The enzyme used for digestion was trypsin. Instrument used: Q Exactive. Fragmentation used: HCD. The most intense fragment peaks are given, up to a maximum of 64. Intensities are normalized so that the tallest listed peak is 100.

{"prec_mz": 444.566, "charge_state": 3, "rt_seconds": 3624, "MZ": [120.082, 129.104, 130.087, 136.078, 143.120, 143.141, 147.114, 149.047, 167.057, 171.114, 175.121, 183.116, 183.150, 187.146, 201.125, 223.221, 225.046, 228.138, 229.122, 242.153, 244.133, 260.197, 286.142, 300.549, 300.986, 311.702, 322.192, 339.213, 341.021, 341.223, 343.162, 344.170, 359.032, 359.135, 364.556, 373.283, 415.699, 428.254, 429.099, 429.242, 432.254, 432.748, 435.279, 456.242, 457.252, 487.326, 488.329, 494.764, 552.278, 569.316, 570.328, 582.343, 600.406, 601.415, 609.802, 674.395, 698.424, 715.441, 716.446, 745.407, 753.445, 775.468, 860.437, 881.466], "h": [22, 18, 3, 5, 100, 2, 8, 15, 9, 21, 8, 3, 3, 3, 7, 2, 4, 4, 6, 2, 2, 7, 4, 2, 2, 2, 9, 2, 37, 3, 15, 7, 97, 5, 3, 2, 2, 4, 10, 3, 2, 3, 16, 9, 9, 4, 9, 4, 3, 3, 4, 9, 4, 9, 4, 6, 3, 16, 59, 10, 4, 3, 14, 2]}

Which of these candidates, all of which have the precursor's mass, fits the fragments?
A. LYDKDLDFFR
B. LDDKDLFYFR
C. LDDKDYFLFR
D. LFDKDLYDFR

C, peptide LDDKDYFLFR.

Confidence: 99%
Peak assignments:
mz,ion
175.121,y1+
322.192,y2+
435.279,y3+
582.343,y4+
745.407,y5+
860.437,y6+
494.764,y7++
552.278,y8++
609.802,y9++
229.122,b2+
201.125,a2+
120.082,imm(F)
136.078,imm(Y)